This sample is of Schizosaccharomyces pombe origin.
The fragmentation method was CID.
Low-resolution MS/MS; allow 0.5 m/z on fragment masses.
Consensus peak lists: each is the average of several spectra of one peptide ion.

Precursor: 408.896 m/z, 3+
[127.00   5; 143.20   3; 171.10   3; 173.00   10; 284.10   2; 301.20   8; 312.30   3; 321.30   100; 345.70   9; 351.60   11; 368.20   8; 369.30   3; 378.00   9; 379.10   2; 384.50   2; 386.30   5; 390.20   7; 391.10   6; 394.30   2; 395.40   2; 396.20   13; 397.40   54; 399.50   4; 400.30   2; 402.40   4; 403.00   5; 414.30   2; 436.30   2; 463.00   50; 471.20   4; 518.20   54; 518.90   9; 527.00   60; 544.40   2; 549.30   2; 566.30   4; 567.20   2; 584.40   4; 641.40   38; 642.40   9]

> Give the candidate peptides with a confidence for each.
  GDQLGLPFHLK [0.99]

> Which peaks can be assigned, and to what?
| m/z | ion |
|---|---|
| 173.00 | b(2) |
| 301.20 | b(3) |
| 321.30 | y(5)^2 |
| 351.60 | y(9)^3 |
| 378.00 | y(6)^2 |
| 396.20 | b(4)-18 |
| 397.40 | y(3) |
| 414.30 | b(4) |
| 463.00 | y(8)^2 |
| 471.20 | b(5) |
| 527.00 | y(9)^2 |
| 544.40 | y(4) |
| 566.30 | b(6)-18 |
| 641.40 | y(5) |
| 642.40 | y(5) iso1 |

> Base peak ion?
The peak at m/z 321.30 belongs to y(5)^2, i.e. the last 5 residues (PFHLK), charge 2+.

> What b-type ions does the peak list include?
b2, b3, b4 and b5.

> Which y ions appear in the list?
y3, y4, y5, y6, y8 and y9.

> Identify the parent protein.
Aconitase-ribosomal protein bL21m fusion protein (aco2, Q9P7D4), residues 827 to 837.